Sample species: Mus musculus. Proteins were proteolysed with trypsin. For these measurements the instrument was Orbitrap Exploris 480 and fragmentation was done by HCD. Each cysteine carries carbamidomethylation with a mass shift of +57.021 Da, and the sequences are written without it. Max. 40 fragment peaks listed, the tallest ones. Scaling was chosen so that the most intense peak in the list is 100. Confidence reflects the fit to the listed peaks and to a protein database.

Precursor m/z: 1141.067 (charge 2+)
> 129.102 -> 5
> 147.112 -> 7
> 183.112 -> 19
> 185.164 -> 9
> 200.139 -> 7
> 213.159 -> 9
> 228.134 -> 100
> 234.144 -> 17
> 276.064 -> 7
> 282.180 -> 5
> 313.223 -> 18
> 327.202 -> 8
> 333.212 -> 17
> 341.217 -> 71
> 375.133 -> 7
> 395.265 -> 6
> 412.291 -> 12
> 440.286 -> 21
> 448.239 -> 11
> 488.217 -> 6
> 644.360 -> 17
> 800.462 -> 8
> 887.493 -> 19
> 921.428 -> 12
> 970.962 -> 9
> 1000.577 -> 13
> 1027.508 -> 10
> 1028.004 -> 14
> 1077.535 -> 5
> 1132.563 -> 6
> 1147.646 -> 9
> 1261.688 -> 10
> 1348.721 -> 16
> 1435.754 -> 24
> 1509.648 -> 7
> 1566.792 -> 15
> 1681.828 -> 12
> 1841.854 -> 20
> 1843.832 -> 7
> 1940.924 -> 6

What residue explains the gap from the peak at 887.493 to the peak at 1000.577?
The spacing of 113.084 matches leucine or isoleucine (L/I), whose residue mass is 113.084.

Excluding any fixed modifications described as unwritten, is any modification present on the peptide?
No modifications to list.

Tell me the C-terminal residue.
It is lysine (K).

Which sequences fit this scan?
GAVLVCDMSSNFLSRPVDVSK
Assignment confidence: confident

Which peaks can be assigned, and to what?
129.102 → y1-H2O
147.112 → y1
185.164 → internal VL-CO
200.139 → a3
213.159 → internal VL
228.134 → b3
234.144 → y2
276.064 → internal CD
313.223 → a4
333.212 → y3
341.217 → b4
375.133 → internal VCD
412.291 → a5
440.286 → b5
448.239 → y4
488.217 → internal LVCD
644.360 → y6
800.462 → y7
887.493 → y8
921.428 → y16(2+)
970.962 → y17(2+)
1000.577 → y9
1027.508 → y18(2+)
1028.004 → y18(2+) isotope
1132.563 → parent-NH3(2+)
1147.646 → y10
1261.688 → y11
1348.721 → y12
1435.754 → y13
1566.792 → y14
1681.828 → y15
1841.854 → y16
1940.924 → y17

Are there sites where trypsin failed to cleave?
No, none.

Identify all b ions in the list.
b3, b4 and b5.